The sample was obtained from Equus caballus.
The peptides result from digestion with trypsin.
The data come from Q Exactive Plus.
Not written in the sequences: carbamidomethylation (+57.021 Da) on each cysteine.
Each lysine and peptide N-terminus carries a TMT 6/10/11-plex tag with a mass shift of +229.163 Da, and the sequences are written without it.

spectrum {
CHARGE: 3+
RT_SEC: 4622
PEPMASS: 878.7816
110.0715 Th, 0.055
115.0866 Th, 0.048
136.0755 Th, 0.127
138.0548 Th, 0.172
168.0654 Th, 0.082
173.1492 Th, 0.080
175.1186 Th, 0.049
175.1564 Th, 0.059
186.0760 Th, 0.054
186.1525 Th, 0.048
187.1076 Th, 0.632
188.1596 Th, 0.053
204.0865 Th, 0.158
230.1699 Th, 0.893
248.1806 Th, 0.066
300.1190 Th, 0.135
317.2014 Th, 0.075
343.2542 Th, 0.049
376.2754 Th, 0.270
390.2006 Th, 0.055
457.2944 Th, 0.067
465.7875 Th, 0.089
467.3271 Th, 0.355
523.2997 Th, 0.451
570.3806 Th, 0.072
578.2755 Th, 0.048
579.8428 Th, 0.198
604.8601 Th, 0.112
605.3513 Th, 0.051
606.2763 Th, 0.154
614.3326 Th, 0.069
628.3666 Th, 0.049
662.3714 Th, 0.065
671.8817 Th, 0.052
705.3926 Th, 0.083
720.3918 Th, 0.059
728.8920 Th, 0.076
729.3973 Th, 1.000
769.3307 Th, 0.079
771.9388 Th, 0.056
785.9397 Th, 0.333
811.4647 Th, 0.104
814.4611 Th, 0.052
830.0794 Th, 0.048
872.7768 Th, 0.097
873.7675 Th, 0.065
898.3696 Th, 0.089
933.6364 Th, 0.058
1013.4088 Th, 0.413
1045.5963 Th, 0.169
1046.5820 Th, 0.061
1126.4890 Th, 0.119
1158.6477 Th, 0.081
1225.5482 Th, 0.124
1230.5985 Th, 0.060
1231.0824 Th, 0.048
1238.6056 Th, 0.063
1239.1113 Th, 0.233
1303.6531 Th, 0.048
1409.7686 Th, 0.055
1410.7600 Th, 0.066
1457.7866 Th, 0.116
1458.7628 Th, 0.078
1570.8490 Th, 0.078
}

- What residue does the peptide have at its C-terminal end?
  Lysine, symbol K.

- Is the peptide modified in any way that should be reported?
  No, none.

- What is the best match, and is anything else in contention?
    SCEYEDLVSNCDSLKK, probability 99%

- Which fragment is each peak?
  230.1699 (tag ion), 1013.4088 (b6), 467.3271 (y4²⁺), 376.2754 (y1), 606.2763 (b3), 136.0755 (immonium Y), 1225.5482 (b8), 1126.4890 (b7), 604.8601 (y6²⁺), 811.4647 (y10²⁺), 872.7768 (precursor-H2O³⁺), 898.3696 (b5), 705.3926 (y8²⁺), 769.3307 (b4), 317.2014 (b1), 1410.7600 (y8 M+1), 933.6364 (y4), 1409.7686 (y8), 578.2755 (a3)

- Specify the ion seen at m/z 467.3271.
  What appears at m/z 467.3271 is y4²⁺, namely the last 4 residues (SLKK), charge 2+.

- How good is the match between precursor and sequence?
  Calculation gives m/z 878.7835, hence an error of -2.1 ppm.

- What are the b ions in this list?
  b1, b3, b4, b5, b6, b7 and b8.

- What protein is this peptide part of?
  Cysteine-rich secretory protein 3 (CRISP3, O19010), residues 206 to 221.